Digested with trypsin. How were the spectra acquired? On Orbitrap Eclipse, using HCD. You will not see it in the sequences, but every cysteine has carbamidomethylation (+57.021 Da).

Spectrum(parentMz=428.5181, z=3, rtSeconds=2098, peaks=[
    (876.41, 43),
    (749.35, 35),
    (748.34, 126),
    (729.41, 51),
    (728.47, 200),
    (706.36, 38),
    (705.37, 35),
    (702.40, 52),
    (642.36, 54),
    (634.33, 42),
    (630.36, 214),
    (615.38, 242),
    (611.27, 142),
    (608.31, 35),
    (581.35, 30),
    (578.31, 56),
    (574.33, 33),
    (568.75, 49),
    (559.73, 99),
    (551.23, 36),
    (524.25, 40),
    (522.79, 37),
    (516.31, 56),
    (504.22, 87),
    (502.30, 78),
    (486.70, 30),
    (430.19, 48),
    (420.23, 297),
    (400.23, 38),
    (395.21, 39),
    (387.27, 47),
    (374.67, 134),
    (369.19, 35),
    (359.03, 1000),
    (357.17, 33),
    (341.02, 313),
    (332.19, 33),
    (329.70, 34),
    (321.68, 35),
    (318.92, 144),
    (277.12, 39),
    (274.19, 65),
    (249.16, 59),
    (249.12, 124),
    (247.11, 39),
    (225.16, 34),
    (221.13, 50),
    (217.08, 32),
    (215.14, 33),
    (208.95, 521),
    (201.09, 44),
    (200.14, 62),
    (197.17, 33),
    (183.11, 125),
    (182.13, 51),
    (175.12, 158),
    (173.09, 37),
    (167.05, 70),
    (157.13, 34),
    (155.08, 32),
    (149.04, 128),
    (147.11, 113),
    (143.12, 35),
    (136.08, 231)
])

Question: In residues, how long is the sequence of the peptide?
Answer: Number of residues: 10.

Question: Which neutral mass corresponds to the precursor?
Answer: Mass (neutral) 1282.532 Da, computed as (m/z − 1.00728) × 3.

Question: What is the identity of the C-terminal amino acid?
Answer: R (arginine).

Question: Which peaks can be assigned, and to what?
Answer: 175.12 -> y1 +R, 395.21 -> y3 +GY, 524.25 -> y4 +E, 611.27 -> y5 +S, 748.34 -> y6 +H, 374.67 -> y6^2, 876.41 -> y7 +Q, 504.22 -> y8^2 +M, 568.75 -> y9^2 +E, 277.12 -> b2 +FE, 430.19 -> y7-NH3^2, 559.73 -> y9-H2O^2, 249.12 -> a2, 136.08 -> immonium Y

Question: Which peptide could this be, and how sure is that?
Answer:
1. FEMQHSEGYR (almost certain)
Further peaks fit a co-eluting peptide: KLIDIVR, charge 2, m/z 428.78; its peaks: 274.19 -> y2, 387.27 -> y3, 502.30 -> y4, 615.38 -> y5, 728.47 -> y6